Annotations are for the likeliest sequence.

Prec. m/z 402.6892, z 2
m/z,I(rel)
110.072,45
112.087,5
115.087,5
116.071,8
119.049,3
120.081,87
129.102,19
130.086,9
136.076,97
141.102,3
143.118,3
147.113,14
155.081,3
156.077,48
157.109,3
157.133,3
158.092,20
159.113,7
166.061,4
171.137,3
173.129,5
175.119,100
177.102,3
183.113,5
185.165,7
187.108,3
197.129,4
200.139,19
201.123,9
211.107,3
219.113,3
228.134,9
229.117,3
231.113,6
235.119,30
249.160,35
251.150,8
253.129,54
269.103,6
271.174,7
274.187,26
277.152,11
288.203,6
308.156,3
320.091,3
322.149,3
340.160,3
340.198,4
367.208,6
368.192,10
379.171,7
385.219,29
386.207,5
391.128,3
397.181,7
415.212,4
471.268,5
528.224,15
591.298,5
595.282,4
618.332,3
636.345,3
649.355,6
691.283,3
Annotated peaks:
* 156.077 = y1 +H
* 253.129 = y2 +P
* 340.160 = y3 +S
* 397.181 = y4 +G
* 528.224 = y5 +M
* 691.283 = y6 +Y
* 277.152 = b2 +LY
* 235.119 = y2-H2O
* 322.149 = y3-H2O
* 379.171 = y4-H2O
* 249.160 = a2
* 110.072 = immonium H
* 136.076 = immonium Y
First choice: LYMGSPH
Probability correct: 99%
Modified residues: none | Explained intensity: 40% | Bond coverage: 6 of 6 | Measured neutral mass: 803.364 Da

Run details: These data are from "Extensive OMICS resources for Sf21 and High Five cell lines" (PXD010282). Species listed for the study: Spodoptera frugiperda and Trichoplusia ni. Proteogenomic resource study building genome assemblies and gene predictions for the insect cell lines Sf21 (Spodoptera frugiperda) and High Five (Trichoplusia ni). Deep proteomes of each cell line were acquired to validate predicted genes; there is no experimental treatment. Digestion of the proteins employed trypsin. Where isotope peaks gave a fragment's charge, it was converted to its singly charged m/z.